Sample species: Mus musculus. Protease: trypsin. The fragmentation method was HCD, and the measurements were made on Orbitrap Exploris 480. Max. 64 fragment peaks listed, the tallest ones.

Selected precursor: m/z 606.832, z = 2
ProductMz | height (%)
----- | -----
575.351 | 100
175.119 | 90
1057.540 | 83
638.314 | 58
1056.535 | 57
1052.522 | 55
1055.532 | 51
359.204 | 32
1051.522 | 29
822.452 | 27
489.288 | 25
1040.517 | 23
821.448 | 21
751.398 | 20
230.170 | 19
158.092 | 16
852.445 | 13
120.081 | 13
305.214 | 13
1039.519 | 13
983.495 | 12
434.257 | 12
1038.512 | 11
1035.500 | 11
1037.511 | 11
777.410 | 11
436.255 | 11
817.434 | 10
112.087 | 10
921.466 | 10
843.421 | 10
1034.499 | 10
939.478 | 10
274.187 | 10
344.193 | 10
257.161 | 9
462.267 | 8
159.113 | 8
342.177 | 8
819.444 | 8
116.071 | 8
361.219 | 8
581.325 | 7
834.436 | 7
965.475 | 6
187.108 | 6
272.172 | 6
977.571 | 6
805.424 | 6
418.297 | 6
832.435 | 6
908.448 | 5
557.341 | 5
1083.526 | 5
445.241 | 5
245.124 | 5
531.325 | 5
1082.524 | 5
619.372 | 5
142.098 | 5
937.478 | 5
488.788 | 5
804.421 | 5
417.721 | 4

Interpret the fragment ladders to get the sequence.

The precursor sits at m/z 606.832 with charge 2+, so the neutral mass is 1211.649 Da.

y series, read from the C-terminus, beginning at water plus a proton (19.018):
y1 175.119: +156.101 = R
y2 274.187: +99.068 = V
y3 361.219: +87.032 = S
y4 462.267: +101.048 = T
y5 575.351: +113.084 = L/I
y7 777.410: +202.059 = a mass that would fit A + M, or D + S
How far from the last y ion to MH+? 435.25 = M with the terminal +304.21

b series, reading in from the N-terminus, initial value a proton (1.007):
b1 436.255: +435.248 = M with the terminal +304.21
b3 638.314: +202.059 = a mass that would fit A + M, or D + S
b4 751.398: +113.084 = L/I
b5 852.445: +101.047 = T
b6 939.478: +87.033 = S
The whole peptide (MH+ - H2O) lies 255.17 above the last b ion, matching a mass that would fit R + V

Together the steps give [+304.2071]-M[202.059]LTSVR, with each open stretch written as its mass. Leu and Ile weigh the same, so both are written L.

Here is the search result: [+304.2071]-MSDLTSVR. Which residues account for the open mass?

Gap 202.059 -> SD (202.059)
Total: 1211.650 Da calculated, 1211.649 Da from the precursor.

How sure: secure, 99%
Ions assigned: 575.351: y5, 175.119: y1, 638.314: b3, 751.398: b4, 158.092: y1-NH3, 852.445: b5, 305.214: intact tag, 777.410: y7, 436.255: b1, 112.087: imm R-NH3, 921.466: b6-H2O, 939.478: b6, 274.187: y2, 344.193: y3-NH3, 257.161: y2-NH3, 462.267: y4, 361.219: y3, 834.436: b5-H2O, 557.341: y5-H2O, 445.241: y4-NH3